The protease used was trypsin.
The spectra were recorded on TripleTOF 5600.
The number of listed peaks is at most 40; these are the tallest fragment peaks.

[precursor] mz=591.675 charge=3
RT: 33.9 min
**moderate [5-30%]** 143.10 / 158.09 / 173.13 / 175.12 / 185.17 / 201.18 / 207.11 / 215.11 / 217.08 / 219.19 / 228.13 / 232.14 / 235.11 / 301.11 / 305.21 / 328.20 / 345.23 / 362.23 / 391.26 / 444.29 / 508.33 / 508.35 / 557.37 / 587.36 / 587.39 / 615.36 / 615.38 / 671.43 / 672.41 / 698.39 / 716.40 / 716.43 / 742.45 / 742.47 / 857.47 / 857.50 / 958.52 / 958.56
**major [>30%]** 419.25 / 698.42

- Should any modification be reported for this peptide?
  Yes - an iTRAQ 8-plex tag on the N-terminus.

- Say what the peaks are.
  y1+ at 175.12, y2+ at 232.14, y3+ at 345.23, y4+ at 444.29, y5+ at 557.37, y6+ at 671.43, y7+ at 742.45, y8+ at 857.50, y9+ at 958.52, b1+ at 362.23, b2+ at 419.25, b4+ at 615.38, b5+ at 716.43, y1-NH3+ at 158.09, y2-NH3+ at 215.11, y3-NH3+ at 328.20, b5-H2O+ at 698.42, a2+ at 391.26, int NL at 228.13, int DAN at 301.11, tag ion at 305.21

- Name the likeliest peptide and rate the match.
    (+304.21)-GGPVTVTDANLVLGR (99%)

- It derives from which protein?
  5-oxoprolinase, ATP-hydrolysing (OPLAH, A0ABI7VT47), residues 505 to 519.

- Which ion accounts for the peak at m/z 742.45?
  The m/z 742.45 peak is y7+, meaning the last 7 residues (ANLVLGR), charge 1+.

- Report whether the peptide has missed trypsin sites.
  No missed sites.

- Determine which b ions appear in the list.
  b1, b2, b4 and b5.